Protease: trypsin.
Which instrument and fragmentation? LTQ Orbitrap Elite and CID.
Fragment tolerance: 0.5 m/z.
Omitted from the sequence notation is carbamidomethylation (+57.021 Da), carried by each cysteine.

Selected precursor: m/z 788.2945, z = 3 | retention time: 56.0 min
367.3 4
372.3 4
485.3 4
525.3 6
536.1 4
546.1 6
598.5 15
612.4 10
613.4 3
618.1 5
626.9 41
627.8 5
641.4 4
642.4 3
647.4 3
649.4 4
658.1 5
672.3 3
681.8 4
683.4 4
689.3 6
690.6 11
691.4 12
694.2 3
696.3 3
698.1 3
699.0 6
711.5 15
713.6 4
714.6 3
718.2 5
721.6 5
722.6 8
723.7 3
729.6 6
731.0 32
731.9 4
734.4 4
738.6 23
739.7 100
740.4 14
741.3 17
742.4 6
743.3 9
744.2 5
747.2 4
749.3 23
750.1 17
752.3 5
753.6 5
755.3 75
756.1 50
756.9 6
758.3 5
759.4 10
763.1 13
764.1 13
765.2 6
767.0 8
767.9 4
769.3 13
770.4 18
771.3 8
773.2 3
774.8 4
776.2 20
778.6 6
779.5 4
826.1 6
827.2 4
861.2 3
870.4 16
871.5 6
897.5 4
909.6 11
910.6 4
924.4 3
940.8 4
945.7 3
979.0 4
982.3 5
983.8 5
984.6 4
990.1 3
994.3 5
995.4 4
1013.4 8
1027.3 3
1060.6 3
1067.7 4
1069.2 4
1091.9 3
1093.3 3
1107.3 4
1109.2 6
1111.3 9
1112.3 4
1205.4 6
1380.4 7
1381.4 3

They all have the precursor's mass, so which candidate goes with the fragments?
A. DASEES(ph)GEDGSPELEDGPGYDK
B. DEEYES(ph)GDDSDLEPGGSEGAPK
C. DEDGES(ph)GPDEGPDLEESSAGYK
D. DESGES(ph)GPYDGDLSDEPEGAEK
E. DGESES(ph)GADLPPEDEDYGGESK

C fits best. The b and y ions that match come to 4 for A, 2 for B, 18 for C, 3 for D and 5 for E.

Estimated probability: 99%
Peak identities: 367.3 y3; 525.3 y5; 546.1 b5; 598.5 y11^2; 612.4 y6; 613.4 y6+i; 626.9 y12^2; 672.3 b7-H3PO4; 690.6 b13^2; 691.4 y13^2; 741.3 y7; 742.4 y7+i; 749.3 y14^2; 755.3 parent-H3PO4^3; 763.1 b15-H3PO4^2; 769.3 b8-H3PO4; 770.4 b7; 771.3 b7+i; 870.4 y8; 871.5 y8+i; 909.6 y17^2; 982.3 b9; 1013.4 b10-H3PO4; 1111.3 b10; 1112.3 b10+i; 1380.4 b13; 1381.4 b13+i